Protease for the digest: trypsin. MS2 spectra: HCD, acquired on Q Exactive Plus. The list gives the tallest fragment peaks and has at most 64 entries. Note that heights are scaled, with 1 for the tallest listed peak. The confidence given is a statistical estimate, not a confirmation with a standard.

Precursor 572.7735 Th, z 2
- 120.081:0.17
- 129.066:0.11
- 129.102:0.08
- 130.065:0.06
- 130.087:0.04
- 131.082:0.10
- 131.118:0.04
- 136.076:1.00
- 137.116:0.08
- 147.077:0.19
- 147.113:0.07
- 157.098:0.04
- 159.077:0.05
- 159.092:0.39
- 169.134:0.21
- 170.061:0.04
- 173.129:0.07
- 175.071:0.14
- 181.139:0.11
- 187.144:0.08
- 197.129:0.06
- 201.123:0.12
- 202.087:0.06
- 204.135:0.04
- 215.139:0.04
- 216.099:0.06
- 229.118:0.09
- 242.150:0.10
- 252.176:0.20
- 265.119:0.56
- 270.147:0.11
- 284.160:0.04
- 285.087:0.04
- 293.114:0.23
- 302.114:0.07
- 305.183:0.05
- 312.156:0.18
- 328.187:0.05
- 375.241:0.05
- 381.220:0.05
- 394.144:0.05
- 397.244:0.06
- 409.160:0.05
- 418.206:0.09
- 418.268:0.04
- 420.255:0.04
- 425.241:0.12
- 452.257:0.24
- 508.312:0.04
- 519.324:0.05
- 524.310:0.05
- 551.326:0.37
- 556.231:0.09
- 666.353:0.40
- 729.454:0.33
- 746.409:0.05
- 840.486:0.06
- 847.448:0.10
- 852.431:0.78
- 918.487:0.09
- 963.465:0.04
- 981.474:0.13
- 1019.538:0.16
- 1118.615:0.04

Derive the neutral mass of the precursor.
Mass (neutral) 1143.532 Da, computed as (m/z − 1.00728) × 2.

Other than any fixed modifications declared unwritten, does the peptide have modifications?
Yes, the following: a heavy SILAC label on R9.

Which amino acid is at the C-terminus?
Arginine, symbol R.

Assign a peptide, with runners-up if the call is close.
YEWDVAEAR[Label:13C(6)] [almost certain]

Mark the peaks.
y1 (181.139), y2 (252.176), y3 (381.220), y4 (452.257), y5 (551.326), y6 (666.353), y7 (852.431), y8 (981.474), b2 (293.114), y7-NH3++ (418.206), y8-H2O (963.465), a2 (265.119), internal-WD (302.114), Imm-Y (136.076), Imm-W (159.092)

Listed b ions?
b2.